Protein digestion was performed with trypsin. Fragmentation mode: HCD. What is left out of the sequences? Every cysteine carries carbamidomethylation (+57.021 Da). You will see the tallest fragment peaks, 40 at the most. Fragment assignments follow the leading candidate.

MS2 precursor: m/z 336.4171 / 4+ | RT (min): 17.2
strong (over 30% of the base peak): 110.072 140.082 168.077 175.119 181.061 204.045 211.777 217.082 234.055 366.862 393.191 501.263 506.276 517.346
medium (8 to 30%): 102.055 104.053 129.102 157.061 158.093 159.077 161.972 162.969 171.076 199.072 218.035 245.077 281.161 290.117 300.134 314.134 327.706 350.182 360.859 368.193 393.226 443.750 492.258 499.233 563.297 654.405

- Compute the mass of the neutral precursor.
  Neutral mass = 4 × (m/z − 1.00728) = 1341.639 Da.

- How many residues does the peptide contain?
  Peptide length = 11 residues.

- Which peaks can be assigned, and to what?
  517.346 -> y4, 654.405 -> y5, 327.706 -> y5++, 393.226 -> y6++, 443.750 -> y7++, 501.263 -> y8++, 366.862 -> y9+++, 245.077 -> b2, 129.102 -> y1-H2O, 492.258 -> y8-H2O++, 217.082 -> a2, 314.134 -> a3, 102.055 -> immonium E, 104.053 -> immonium M, 110.072 -> immonium H

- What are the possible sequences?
  DEPDTMHTRLK, probability 0.99

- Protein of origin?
  Desmocollin-2 (DSC2, Q02487), residues 271 to 281; number of other genes with the same peptide: 1.